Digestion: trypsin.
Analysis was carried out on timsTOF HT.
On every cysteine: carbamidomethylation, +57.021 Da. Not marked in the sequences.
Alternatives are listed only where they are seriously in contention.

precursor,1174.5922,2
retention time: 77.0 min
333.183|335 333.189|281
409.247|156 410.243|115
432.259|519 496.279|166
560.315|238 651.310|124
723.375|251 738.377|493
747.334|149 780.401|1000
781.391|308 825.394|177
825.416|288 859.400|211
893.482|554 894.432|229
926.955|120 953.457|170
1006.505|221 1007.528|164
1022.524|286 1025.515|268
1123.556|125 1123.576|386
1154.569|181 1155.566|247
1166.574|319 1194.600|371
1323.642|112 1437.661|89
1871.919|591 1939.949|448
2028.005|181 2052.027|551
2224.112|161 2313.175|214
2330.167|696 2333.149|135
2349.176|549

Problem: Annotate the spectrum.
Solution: 333.189 is y3, 409.247 is b4, 432.259 is y4, 496.279 is b5, 560.315 is y5, 723.375 is y6, 738.377 is b7, 780.401 is y7, 825.416 is b8, 893.482 is y8, 894.432 is b9-H2O, 926.955 is y17 2+, 1007.528 is b10-H2O, 1022.524 is y9, 1025.515 is b10, 1123.576 is y10, 1154.569 is b11, 1155.566 is b11 isotope, 1194.600 is y11, 1323.642 is y12, 1437.661 is b14-H2O, 1939.949 is y18

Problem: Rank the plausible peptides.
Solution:
1. (-17.03)-QAIISNQSSLEATEIGYQVGTR - near certain, 99%

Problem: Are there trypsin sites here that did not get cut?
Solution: There are none.